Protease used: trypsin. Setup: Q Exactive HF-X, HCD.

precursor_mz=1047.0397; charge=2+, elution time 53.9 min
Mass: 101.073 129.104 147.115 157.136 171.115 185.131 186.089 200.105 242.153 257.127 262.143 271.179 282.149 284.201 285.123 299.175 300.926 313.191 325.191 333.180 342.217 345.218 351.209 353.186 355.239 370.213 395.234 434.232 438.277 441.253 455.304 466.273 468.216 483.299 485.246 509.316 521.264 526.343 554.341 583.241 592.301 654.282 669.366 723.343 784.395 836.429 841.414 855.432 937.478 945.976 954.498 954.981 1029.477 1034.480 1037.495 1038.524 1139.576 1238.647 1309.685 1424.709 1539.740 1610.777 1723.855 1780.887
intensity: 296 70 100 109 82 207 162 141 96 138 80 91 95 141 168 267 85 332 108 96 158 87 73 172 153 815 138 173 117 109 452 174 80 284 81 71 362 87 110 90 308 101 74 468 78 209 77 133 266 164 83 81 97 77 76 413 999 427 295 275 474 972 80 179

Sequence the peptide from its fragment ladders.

Since the precursor at m/z 1047.0397 has charge 2+, its neutral mass is 2092.065 Da.

y ladder from the C-terminus, baseline water + proton = 19.018:
y1 147.115: +128.097 = K
y2 262.143: +115.028 = D
y3 333.180: +71.037 = A
y4 434.232: +101.052 = T
y5 521.264: +87.032 = S
y6 592.301: +71.037 = A
y7 723.343: +131.042 = M
y8 836.429: +113.086 = L/I
y9 937.478: +101.049 = T
y10 1038.524: +101.046 = T
y11 1139.576: +101.052 = T
y12 1238.647: +99.071 = V
y13 1309.685: +71.038 = A
y14 1424.709: +115.024 = D
y15 1539.740: +115.031 = D
y16 1610.777: +71.037 = A
y17 1723.855: +113.078 = L/I
y18 1780.887: +57.032 = G
Remaining mass between the last y ion and MH+: 312.19 = maybe R + R

b ladder, starting at 1.007 for a proton, read from the N-terminus:
b2 185.131: +184.124 = a gap that could be A + L/I
b3 313.191: +128.060 = Q
b4 370.213: +57.022 = G
b5 483.299: +113.086 = L/I
b6 554.341: +71.042 = A
b7 669.366: +115.025 = D
b8 784.395: +115.029 = D
b9 855.432: +71.037 = A
b10 954.498: +99.066 = V

Putting the steps together: {184.124}QGLADDAVTTTLMASTADK. This is not a full sequence. L stands for leucine or isoleucine, which have the same mass.

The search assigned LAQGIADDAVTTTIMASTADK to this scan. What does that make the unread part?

184.124 Da is LA, whose residues add up to 184.121.
The peptide's calculated mass is 2092.036 Da.

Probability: 0.99
Assignments:
y1	147.12
y2	262.14
y3	333.18
y4	434.23
y5	521.26
y6	592.30
y7	723.34
y8	836.43
y9	937.48
y10	1038.52
y11	1139.58
y12	1238.65
y13	1309.69
y14	1424.71
y15	1539.74
y16	1610.78
y17	1723.86
y18	1780.89
y19^2	954.98
b2	185.13
b3	313.19
b4	370.21
b5	483.30
b6	554.34
b7	669.37
b8	784.40
b9	855.43
b10	954.50
y1-H2O	129.10
y19-H2O^2	945.98
b4-NH3	353.19
b5-NH3	466.27
a2	157.14
a4	342.22
a5	455.30
a6	526.34
GI internal	171.12
QG internal	186.09
AQ internal	200.11
GIA internal	242.15
AQG internal	257.13
QGI internal	299.18
Q immonium	101.07